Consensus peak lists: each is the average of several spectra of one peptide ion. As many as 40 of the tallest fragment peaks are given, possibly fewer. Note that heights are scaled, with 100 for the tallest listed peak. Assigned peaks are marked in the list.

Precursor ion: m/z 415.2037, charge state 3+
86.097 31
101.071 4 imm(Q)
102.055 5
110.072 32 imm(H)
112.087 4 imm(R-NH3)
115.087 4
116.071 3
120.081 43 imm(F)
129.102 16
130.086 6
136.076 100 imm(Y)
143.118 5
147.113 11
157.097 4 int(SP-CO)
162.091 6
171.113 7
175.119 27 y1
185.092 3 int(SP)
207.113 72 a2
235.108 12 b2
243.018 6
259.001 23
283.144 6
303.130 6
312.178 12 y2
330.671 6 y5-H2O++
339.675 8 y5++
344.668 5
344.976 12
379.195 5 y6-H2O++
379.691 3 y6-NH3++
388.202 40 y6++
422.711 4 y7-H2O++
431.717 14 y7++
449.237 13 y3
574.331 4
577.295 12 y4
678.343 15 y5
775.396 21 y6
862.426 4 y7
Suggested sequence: AYFSPTQHHR, probability 0.99
Modifications: none
Chemical formula: C56H78N18O15
Explained intensity: 75%
Backbone bonds with an ion: 8 of 9
Order taken from the database: A1-Y2

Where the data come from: The biological source of the sample is Escherichia coli. Fragmentation mode: HCD.